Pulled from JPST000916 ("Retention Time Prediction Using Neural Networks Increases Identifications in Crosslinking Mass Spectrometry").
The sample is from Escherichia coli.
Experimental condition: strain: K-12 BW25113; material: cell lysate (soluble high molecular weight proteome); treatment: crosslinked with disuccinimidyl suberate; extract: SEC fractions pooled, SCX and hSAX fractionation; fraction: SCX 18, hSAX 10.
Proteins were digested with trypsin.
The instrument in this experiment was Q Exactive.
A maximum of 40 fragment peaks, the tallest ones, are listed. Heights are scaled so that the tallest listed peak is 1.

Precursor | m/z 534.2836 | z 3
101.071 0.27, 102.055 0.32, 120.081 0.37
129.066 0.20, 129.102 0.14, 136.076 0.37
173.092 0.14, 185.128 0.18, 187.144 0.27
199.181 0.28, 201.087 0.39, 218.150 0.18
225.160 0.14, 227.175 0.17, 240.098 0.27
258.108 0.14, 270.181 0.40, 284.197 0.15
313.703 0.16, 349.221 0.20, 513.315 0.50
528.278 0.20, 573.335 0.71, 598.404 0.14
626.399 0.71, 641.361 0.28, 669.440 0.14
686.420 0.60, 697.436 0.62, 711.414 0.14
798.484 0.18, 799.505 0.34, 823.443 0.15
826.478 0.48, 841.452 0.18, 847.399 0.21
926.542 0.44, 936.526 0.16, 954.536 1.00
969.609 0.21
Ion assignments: 136.076 is immonium Y | 120.081 is b3-H2O(2+) | 641.361 is b7 | 847.399 is y7 | 528.278 is b6 | 218.150 is y2 | 129.102 is y1-H2O
Peptide: KGAVGDILGYFFDAK
Match confidence: high, 90%
Close rivals: nothing close
Modifications: none
Precursor error: -0.5 ppm
Backbone bonds with an ion: 4 of 14
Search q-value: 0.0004
Protein match: Transcriptional regulator LsrR (lsrR, Q8XAY6)
Residues whose order the peaks leave open: K1-D6, G9-D13, A14-K15